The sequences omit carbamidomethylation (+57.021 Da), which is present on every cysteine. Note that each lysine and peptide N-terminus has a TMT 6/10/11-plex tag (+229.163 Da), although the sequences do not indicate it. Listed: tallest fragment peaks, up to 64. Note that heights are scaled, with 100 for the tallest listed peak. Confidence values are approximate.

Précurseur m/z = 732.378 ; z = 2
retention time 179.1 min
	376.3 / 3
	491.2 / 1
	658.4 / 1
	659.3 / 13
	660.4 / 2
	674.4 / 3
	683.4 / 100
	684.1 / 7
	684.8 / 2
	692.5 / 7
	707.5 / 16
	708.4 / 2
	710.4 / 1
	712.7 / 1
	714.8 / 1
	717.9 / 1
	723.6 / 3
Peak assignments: 376.3 y1 +K; 659.3 y3 +PW; 707.5 b5-H3PO4; 683.4 p-H3PO4++; 723.6 p-H2O++; 660.4 y3 iso1; 708.4 b5-H3PO4 iso1
Sequence: GGFFS[Phospho]PWK, 0.90
Monoisotopic mass: 1462.7416 Da
Bonds covered: 2 of 7
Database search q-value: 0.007
Measured neutral mass: 1462.741 Da

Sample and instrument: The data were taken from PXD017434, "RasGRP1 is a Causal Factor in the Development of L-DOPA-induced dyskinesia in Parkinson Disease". Source organism: Mus musculus. The study asks how striatal RasGRP1 contributes to L-DOPA-induced dyskinesia in a 6-hydroxydopamine lesioned mouse model of Parkinson disease. Striatum from wild type and RasGRP1 knockout mice treated with L-DOPA was analysed by TMT-labelled phosphoproteomics, with both genotypes multiplexed in each plex. Conditions of this sample: material: striatum; treatment: L-DOPA; extract: phosphopeptide enrichment (Fe-NTA). Proteins were subjected to digestion with trypsin. Spectra were acquired by CID fragmentation; the instrument was Orbitrap Fusion. Fragment tolerance: 0.5 m/z.